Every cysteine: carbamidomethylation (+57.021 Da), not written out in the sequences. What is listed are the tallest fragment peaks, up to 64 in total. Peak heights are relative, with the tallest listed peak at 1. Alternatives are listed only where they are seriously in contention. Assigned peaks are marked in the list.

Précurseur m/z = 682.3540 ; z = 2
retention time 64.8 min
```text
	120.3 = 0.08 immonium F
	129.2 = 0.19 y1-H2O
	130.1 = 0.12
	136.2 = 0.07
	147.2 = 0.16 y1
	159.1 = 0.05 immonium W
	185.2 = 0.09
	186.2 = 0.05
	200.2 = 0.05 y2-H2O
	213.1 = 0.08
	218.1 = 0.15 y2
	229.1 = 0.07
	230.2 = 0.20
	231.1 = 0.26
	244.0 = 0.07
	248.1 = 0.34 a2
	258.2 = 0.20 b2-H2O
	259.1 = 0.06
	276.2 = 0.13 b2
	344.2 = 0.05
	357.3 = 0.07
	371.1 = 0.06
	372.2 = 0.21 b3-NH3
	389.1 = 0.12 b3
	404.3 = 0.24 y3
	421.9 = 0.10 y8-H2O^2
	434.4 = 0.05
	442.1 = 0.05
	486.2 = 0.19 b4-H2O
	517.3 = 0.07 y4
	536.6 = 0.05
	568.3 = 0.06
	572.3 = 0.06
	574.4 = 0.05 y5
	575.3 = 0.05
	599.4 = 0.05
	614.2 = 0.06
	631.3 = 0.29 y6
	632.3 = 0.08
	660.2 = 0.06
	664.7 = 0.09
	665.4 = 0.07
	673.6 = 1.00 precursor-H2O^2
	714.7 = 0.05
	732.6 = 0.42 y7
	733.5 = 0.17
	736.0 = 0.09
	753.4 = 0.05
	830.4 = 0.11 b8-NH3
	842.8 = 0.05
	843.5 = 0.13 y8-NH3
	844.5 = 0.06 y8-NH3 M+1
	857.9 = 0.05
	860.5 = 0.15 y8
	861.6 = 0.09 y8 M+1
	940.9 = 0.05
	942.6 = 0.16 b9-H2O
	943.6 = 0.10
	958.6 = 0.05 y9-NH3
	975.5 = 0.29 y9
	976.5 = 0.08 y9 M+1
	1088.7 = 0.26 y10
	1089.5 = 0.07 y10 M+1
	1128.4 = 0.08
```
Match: QFIDQTGGLWAK, 0.99
Modifications: none | Chemical formula: C63H94N16O18 | Theoretical neutral mass: 1362.6932 Da | Mass error: +0.2 ppm | Share of listed intensity explained: 67% | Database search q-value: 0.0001 | Protein's organism: Methylorubrum extorquens | Observed mass: 1362.693 Da | Order not fixed by the main ion series: Q1-F2

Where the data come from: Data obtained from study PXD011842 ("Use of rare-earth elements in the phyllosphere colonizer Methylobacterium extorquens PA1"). Species of origin: Methylorubrum extorquens PA1. Experimental condition: strain: PA1; material: bacterial cells. Digestion enzyme: trypsin. Mass spectrometer: Orbitrap Fusion. Fragmentation method: HCD. Fragments were measured at unit resolution, so match them within 0.5 m/z.